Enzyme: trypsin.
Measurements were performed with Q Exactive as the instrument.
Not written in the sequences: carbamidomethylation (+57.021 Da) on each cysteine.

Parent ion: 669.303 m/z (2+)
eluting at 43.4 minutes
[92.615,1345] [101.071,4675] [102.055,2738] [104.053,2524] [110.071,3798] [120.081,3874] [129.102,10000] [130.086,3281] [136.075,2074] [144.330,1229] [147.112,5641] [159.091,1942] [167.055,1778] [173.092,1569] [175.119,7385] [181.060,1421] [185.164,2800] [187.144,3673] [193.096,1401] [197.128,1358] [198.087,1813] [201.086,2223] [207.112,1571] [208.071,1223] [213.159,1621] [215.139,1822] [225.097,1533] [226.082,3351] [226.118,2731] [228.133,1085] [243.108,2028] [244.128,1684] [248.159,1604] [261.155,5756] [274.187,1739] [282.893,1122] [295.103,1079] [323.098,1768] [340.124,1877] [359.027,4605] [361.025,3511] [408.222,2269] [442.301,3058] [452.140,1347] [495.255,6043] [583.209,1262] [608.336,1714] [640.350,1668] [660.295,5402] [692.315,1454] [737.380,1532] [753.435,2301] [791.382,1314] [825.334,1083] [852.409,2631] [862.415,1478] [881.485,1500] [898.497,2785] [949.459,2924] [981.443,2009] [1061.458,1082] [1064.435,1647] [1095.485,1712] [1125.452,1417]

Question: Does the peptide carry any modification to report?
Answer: No reportable modification.

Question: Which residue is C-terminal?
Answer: That is lysine (K).

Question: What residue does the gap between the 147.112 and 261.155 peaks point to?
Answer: Subtraction gives 114.043, which matches the residue mass of asparagine (N) (114.043).

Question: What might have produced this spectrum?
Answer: QNNEDELSFNK
Estimated confidence: 99%

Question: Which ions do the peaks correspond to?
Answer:
* 101.071 = a1
* 102.055 = immonium E
* 120.081 = immonium F
* 129.102 = y1-H2O
* 130.086 = y1-NH3
* 147.112 = y1
* 225.097 = b2-H2O
* 226.082 = b2-NH3
* 243.108 = b2
* 244.128 = y2-NH3
* 261.155 = y2
* 340.124 = b3-NH3
* 408.222 = y3
* 495.255 = y4
* 583.209 = b5-H2O
* 608.336 = y5
* 660.295 = prec-H2O^2+
* 737.380 = y6
* 825.334 = b7-H2O
* 852.409 = y7
* 981.443 = y8
* 1095.485 = y9

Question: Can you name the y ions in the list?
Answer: y1, y2, y3, y4, y5, y6, y7, y8 and y9.

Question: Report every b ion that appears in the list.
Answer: b2.

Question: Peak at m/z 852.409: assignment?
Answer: The ion observed at m/z 852.409 is y7. It represents the last 7 residues (DELSFNK), charge 1+.